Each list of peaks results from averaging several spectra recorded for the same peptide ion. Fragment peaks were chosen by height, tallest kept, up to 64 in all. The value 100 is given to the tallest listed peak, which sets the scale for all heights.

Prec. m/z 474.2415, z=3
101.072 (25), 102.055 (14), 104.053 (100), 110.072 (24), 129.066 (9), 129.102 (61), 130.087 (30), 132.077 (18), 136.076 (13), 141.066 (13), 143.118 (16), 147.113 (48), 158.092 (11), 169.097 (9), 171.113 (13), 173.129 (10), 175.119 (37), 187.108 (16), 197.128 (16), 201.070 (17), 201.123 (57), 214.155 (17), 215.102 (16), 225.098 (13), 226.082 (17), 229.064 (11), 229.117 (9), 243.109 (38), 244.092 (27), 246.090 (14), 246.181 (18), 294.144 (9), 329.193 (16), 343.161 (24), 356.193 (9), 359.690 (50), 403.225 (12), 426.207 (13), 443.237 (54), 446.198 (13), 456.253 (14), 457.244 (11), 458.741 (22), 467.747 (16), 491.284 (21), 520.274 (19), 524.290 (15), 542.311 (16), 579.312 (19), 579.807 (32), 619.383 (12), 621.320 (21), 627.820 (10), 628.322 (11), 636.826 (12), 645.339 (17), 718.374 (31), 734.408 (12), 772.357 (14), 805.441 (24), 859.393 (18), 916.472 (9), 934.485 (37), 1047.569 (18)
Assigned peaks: immonium Q 101.07 | immonium E 102.06 | immonium M 104.05 | y1-H2O 129.10 | y1-NH3 130.09 | y1 147.11 | b2-NH3 229.06 | b2 246.09 | y2 246.18 | NQI internal 356.19 | y8²⁺ 403.23 | y9-H2O²⁺ 458.74 | y9²⁺ 467.75 | y5 491.28 | y10²⁺ 524.29 | y11-H2O²⁺ 579.31 | y11-NH3²⁺ 579.81 | y6 619.38 | y12-NH3²⁺ 636.83 | y12²⁺ 645.34 | y7 734.41 | y8 805.44 | y9-H2O 916.47 | y9 934.49 | y10 1047.57
Sequence: MNQIEADKSGTVK, 99%
Calculated mass: 1419.7028 Da | Bonds covered: 10 of 12 | Protein match: Biotin carboxyl carrier protein of acetyl-CoA carboxylase (accB, P0ABD8) | Protein's organism: Escherichia coli

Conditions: The specimen is from Escherichia coli. The method of fragmentation was HCD.